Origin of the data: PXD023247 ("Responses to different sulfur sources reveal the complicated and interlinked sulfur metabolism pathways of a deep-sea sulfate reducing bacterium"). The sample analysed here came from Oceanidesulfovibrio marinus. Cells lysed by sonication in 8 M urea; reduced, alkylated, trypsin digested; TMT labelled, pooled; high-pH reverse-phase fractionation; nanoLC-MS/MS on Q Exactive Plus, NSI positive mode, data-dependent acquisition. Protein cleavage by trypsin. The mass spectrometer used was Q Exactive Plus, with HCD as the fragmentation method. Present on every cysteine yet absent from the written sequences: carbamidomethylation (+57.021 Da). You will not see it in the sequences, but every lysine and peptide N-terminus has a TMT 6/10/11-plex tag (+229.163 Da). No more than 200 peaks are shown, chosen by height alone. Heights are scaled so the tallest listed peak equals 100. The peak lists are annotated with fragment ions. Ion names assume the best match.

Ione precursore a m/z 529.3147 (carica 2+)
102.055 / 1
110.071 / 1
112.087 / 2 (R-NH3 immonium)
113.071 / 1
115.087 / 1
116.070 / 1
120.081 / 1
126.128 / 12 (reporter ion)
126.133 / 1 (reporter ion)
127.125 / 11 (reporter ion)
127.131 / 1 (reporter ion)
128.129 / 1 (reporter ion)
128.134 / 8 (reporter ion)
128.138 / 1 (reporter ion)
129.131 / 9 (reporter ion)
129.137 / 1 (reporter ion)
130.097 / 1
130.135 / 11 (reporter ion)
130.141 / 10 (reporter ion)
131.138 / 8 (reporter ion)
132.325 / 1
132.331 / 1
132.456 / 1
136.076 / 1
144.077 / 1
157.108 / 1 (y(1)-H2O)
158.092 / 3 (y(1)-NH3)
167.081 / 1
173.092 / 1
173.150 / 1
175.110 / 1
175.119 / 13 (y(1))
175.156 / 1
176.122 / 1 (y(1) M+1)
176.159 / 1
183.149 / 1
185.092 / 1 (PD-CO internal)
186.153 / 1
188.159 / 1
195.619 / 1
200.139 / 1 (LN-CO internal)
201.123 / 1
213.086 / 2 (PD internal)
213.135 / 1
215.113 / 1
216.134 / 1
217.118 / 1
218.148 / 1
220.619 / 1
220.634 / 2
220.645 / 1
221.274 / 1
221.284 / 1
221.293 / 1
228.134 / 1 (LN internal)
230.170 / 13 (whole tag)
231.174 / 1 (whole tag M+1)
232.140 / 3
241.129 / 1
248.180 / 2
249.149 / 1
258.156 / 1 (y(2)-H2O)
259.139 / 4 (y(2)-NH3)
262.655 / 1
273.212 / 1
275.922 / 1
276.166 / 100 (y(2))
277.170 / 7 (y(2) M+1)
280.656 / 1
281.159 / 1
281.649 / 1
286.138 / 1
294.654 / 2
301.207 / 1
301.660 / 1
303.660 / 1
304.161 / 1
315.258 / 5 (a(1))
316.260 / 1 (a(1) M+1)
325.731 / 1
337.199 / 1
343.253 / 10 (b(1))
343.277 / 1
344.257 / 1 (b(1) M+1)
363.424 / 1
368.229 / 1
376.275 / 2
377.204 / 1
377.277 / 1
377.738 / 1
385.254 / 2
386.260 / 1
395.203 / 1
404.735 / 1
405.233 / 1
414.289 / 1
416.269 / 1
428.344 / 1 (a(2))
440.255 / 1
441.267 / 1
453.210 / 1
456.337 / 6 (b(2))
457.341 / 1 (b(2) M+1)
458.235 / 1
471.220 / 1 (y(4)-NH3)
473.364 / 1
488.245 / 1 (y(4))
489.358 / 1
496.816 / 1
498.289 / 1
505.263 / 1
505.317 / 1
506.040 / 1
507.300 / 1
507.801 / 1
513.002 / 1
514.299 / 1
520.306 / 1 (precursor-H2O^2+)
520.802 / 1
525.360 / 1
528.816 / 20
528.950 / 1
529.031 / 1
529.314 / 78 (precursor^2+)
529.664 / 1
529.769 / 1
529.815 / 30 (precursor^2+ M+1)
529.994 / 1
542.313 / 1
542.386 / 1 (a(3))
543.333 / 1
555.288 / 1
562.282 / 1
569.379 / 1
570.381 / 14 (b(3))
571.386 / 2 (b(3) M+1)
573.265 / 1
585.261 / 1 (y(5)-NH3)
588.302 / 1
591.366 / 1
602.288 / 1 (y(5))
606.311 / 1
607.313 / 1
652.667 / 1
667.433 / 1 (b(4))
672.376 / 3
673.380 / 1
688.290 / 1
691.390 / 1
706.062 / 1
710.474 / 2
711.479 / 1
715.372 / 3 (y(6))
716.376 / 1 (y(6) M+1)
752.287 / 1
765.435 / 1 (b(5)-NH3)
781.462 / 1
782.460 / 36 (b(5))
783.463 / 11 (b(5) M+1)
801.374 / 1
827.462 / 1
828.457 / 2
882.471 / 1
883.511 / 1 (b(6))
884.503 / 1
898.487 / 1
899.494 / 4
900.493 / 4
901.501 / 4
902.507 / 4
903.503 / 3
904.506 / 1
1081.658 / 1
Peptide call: ILNPDTR - probable
Modified residues: only the fixed ones
Formula: C43[13C]4H81N12[15N]O14
Calculated monoisotopic mass: 1056.6130 Da
Error: +1.7 ppm
Backbone bonds with an ion: 6 of 6
Order taken from the database: none